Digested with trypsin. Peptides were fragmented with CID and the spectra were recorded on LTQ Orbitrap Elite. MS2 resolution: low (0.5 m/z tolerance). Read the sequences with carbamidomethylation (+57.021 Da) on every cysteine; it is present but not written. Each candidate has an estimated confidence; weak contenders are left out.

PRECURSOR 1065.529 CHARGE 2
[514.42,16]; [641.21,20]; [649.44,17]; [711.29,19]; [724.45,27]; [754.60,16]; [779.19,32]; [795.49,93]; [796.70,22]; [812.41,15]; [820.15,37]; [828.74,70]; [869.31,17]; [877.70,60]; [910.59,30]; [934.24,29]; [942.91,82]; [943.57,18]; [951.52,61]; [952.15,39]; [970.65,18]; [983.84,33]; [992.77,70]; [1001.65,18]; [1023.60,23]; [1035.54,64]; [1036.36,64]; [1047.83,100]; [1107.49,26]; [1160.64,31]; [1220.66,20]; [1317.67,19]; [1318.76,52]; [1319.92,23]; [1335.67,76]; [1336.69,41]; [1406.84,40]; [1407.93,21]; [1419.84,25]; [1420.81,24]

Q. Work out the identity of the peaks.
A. 514.42 = y4, 724.45 = y6 +PL, 795.49 = y7 +A, 910.59 = y8 +D, 1023.60 = y9 +I, 1160.64 = y10 +H, 1318.76 = y12 +GT, 1419.84 = y13 +T, 779.19 = y14++ +H, 828.74 = y15++ +V, 951.52 = y17++ +MD, 711.29 = b6, 812.41 = b7 +T, 869.31 = b8 +G, 1107.49 = b10 +TH, 1220.66 = b11 +I, 1335.67 = b12 +D, 877.70 = b16++, 992.77 = b18++ +MV, 1317.67 = b12-H2O, 1319.92 = y12 13C, 1336.69 = b12 13C, 1420.81 = y13 13C

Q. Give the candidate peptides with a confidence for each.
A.
1. IDMDVHTGTHIDAPLHMVK [99%]

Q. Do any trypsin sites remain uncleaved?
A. Missed cleavages: none.

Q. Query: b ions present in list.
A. b6, b7, b8, b10, b11, b12, b16 and b18.